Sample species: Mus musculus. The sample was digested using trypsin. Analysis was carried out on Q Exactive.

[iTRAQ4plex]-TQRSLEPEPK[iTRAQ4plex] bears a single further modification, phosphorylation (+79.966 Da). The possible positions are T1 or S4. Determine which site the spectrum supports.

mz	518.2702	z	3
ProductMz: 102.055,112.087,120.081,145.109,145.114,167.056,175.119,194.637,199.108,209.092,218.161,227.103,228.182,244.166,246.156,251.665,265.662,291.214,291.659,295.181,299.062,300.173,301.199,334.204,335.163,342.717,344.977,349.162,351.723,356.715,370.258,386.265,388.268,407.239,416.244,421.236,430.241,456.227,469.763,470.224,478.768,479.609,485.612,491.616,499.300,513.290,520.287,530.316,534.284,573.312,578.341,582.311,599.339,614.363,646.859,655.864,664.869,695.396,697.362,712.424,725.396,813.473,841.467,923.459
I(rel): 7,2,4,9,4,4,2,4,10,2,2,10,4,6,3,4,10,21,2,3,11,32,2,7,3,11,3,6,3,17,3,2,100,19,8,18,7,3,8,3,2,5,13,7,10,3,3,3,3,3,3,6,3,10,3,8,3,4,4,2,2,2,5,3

The modified site is S4, giving [iTRAQ4plex]-TQRS[Phospho]LEPEPK[iTRAQ4plex]. b1+ at 246.156, b3++ at 265.662 and b3+ at 530.316: consistent with S4, not with T1.

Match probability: 99%
Annotation: 388.268: y2+ | 300.173: b4-H3PO4++ | 291.214: y1+ | 421.236: b6-H3PO4++ | 356.715: b5-H3PO4++ | 485.612: p-H3PO4+++ | 265.662: b3++ | 199.108: internal-EP-CO | 614.363: y4+ | 499.300: y3-H2O+ | 227.103: internal-EP | 145.109: tag ion | 469.763: b7-H3PO4++ | 102.055: imm(E) | 349.162: b4++ | 841.467: b6-H3PO4+ | 194.637: y2++ | 599.339: b4-H3PO4+ | 370.258: y2-H2O+ | 470.224: b6++ | 246.156: b1+ | 513.290: b3-NH3+ | 530.316: b3+ | 534.284: b8-H3PO4++ | 725.396: y5-H2O+ | 712.424: b5-H3PO4+ | 209.092: internal-EP-H2O | 218.161: a1+ | 112.087: imm(R-NH3)